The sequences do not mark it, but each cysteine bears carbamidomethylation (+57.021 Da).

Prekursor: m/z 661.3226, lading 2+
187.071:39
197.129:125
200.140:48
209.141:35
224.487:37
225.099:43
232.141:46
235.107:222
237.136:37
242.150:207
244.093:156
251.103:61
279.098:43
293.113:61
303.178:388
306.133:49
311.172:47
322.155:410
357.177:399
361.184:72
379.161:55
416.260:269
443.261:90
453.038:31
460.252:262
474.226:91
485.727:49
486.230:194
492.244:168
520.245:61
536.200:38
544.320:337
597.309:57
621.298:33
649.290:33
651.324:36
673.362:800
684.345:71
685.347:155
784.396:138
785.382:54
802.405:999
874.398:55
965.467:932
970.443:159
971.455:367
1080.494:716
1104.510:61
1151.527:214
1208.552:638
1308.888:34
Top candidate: LGADYEEQIQR [near certain, 99%]
Modifications: none
Mass error: -0.3 ppm
Share of listed intensity explained: 69%
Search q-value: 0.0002
Observed mass: 1320.631 Da
Ion assignments:
187.071  int. AD
242.150  b3
244.093  int. GAD
251.103  int. DY-28
279.098  int. DY
293.113  int. YE
303.178  y2
357.177  b4
416.260  y3
492.244  a5
520.245  b5
544.320  y4
673.362  y5
784.396  y6-18
785.382  y6-17
802.405  y6
965.467  y7
1080.494  y8
1151.527  y9
1208.552  y10

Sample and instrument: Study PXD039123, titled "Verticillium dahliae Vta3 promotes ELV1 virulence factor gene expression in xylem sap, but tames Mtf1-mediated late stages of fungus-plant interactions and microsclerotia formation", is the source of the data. Species sampled: Verticillium dahliae JR2. Conditions of this sample: strain: JR2; material: mycelium; medium: potato dextrose medium; time: 5 days growth; extract: GFP-Trap pull-down eluate. Enzymatic digestion was performed using trypsin. MS/MS acquired on Q Exactive HF. These are deconvoluted peaks, so an ion of higher charge, the precursor included, can appear at its 1+ m/z.